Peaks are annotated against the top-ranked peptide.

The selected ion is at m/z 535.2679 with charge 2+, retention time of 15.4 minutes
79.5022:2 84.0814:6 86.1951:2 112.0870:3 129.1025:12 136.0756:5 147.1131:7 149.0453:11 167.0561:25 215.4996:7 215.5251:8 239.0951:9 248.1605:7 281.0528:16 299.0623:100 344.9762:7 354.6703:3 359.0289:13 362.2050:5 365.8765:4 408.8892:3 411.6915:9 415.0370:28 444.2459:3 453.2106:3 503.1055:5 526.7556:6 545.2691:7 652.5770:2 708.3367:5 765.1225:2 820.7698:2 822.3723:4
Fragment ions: y1 at 147.1131; y2 at 248.1605; y3 at 362.2050; b4 at 545.2691; b5 at 708.3367; b5++ at 354.6703; b6 at 822.3723; b6++ at 411.6915; y1-H2O at 129.1025; b7-H2O++ at 453.2106; prec-NH3++ at 526.7556; immonium K-NH3 at 84.0814; immonium R-NH3 at 112.0870; immonium Y at 136.0756
Call: RHNHYNTK (confidence 98%)
Modifications: none
Chemical formula: C45H68N18O13
Mass error: -0.1 ppm
Matched intensity: 24%
Bonds covered: 4 of 7
Protein: 60S ribosomal protein L34 (PF3D7_0710600, Q8IBY4)
Residues: 9-16
Residues the ladder does not order: R1-H4

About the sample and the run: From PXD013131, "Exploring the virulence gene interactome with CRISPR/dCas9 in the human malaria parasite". The sample comes from Plasmodium falciparum 3D7. Formaldehyde cross-linked ring-stage parasites, nuclear chromatin sonicated, anti-HA immunoprecipitation of dCas9-3HA, on-bead trypsin/LysC digestion, C18 StageTip desalting; nanoLC-MS/MS data-dependent label-free on Q Exactive HF-X. The digest was prepared with trypsin. Spectra were recorded on Q Exactive HF-X using HCD fragmentation.